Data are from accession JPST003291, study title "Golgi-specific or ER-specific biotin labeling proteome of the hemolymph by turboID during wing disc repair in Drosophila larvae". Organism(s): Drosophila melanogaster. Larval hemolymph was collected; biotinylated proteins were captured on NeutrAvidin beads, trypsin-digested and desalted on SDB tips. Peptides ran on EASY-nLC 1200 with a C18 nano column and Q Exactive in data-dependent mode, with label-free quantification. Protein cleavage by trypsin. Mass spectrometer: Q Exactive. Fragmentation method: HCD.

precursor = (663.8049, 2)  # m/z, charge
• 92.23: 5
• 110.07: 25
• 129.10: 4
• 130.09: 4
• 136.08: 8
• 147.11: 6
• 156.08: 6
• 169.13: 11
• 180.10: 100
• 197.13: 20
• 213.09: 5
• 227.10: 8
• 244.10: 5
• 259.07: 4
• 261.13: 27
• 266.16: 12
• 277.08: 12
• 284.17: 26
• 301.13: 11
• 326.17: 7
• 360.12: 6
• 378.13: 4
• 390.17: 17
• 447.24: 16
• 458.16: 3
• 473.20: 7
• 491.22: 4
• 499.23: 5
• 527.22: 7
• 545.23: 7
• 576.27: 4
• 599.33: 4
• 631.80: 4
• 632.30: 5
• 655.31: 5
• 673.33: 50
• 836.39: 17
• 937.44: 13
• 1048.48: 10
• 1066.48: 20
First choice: LM[Oxidation]ETYPEYHK - 99%
Chemical formula: C60H87N13O19S
Error: -0.7 ppm
Explained intensity: 71%
Cleavages seen: 8 of 9
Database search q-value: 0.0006
Protein match: Larval serum protein 2 (Lsp2, Q24388)
Protein positions: 423-432
Termini: one end was not made by the enzyme
Order not shown by the fragments: L1-M2
Fragment annotation: 147.11 -> y1, 284.17 -> y2, 447.24 -> y3, 576.27 -> y4, 673.33 -> y5, 836.39 -> y6, 937.44 -> y7, 1066.48 -> y8, 261.13 -> b2, 390.17 -> b3, 491.22 -> b4, 129.10 -> y1-H2O, 130.09 -> y1-NH3, 266.16 -> y2-H2O, 655.31 -> y5-H2O, 1048.48 -> y8-H2O, 197.13 -> b2-CH4SO, 326.17 -> b3-CH4SO, 473.20 -> b4-H2O, 631.80 -> p-CH4SO^2+, 227.10 -> PE internal, 259.07 -> M[Oxidation]E-H2O internal, 277.08 -> M[Oxidation]E internal, 301.13 -> YH internal, 360.12 -> M[Oxidation]ET-H2O internal, 378.13 -> M[Oxidation]ET internal, 527.22 -> PEYH internal, 110.07 -> H immonium, 136.08 -> Y immonium, 632.30 -> p-CH4SO^2+ iso1